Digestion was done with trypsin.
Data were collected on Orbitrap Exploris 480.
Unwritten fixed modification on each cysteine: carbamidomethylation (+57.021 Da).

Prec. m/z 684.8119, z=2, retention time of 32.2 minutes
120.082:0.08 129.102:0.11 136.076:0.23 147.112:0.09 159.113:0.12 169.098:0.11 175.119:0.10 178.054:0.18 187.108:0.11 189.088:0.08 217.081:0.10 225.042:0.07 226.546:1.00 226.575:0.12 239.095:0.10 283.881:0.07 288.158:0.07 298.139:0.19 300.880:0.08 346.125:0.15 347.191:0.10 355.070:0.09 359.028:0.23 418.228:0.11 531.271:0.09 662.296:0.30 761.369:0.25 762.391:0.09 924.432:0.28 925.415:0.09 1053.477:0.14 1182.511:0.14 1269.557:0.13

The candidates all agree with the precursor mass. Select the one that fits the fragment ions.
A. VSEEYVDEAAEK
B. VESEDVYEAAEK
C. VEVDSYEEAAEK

A, VSEEYVDEAAEK. How many b and y ions does each candidate match? 10 for A, 6 for B and 4 for C.

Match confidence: very strong
Marked peaks: 662.296 is y6, 924.432 is y8, 761.369 is y7, 136.076 is imm(Y), 298.139 is b3-H2O, 346.125 is int(SEE), 1182.511 is y10, 1053.477 is y9, 1269.557 is y11, 159.113 is a2, 418.228 is y4, 169.098 is b2-H2O, 187.108 is b2, 129.102 is y1-H2O, 217.081 is int(SE), 347.191 is y3, 147.112 is y1, 189.088 is int(SE-CO), 288.158 is a3